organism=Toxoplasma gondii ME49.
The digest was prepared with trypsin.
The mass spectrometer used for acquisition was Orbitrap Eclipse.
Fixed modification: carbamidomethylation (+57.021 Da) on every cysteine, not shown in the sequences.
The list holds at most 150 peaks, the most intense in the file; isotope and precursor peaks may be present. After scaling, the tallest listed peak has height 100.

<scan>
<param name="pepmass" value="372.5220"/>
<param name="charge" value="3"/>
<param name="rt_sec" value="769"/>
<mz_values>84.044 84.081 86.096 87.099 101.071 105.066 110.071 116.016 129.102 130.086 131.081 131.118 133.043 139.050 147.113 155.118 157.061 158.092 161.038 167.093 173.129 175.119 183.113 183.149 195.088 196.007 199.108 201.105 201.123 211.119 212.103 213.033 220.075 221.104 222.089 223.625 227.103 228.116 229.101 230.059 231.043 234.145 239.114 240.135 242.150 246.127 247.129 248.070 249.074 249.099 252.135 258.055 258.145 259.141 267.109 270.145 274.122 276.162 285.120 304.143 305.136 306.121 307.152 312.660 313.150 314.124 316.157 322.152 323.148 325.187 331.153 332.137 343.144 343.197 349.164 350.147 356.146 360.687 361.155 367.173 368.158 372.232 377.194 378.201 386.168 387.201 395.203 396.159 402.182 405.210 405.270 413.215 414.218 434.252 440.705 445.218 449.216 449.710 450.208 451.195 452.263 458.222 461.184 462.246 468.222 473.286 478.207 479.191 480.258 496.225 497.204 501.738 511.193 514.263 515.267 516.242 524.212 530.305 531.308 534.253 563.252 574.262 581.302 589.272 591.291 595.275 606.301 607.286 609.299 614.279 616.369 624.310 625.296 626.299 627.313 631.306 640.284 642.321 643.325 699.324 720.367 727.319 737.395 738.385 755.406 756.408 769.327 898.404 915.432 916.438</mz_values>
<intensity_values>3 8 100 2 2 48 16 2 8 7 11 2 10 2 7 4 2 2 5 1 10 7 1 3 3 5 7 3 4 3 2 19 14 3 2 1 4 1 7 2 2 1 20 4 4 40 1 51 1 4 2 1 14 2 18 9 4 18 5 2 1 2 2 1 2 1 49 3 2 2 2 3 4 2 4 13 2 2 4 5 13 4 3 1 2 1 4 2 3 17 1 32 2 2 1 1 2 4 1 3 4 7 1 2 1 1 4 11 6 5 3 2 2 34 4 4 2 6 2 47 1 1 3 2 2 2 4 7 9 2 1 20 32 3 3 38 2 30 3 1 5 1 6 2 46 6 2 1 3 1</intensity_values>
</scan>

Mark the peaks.
y1 +K = 147.113, y3 +HE = 413.215, y4 +T = 514.263, y5 +Q = 642.321, y6 +I = 755.406, y7 +C = 915.432, y7(2+) = 458.222, y8(2+) +S = 501.738, b2 +IS = 201.123, b3 +C = 361.155, y1-H2O = 129.102, y1-NH3 = 130.086, y2-H2O = 258.145, y3-H2O = 395.203, y5-H2O = 624.310, y5-NH3 = 625.296, y5-H2O(2+) = 312.660, y5-NH3(2+) = 313.150, y6-H2O = 737.395, y6-NH3 = 738.385, y7-NH3 = 898.404, y7-H2O(2+) = 449.216, y7-NH3(2+) = 449.710, b2-H2O = 183.113, b3-H2O = 343.144, a2 = 173.129, int IQT-H2O = 325.187, int IQT = 343.197, int QTH-H2O = 349.164, int THE-H2O = 350.147, int QTH = 367.173, int THE = 368.158, int CIQ = 402.182, int IQTH = 480.258, immonium E-H2O = 84.044, immonium K-NH3 = 84.081, immonium L/I = 86.096, immonium Q = 101.071, immonium H = 110.071, immonium C(cam) = 133.043, immonium L/I M+1 = 87.099, y3 M+1 = 414.218, y7-NH3(2+) M+1 = 450.208, y4 M+1 = 515.267, y5-NH3 M+1 = 626.299, y5 M+1 = 643.325, y6 M+1 = 756.408, y7 M+1 = 916.438

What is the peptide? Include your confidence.
- ISCIQTHEK: near certain, 99%

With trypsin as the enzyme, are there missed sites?
None.

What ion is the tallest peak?
The signal at m/z 86.096 corresponds to immonium L/I, namely the immonium ion of leucine or isoleucine.

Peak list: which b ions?
b2 and b3.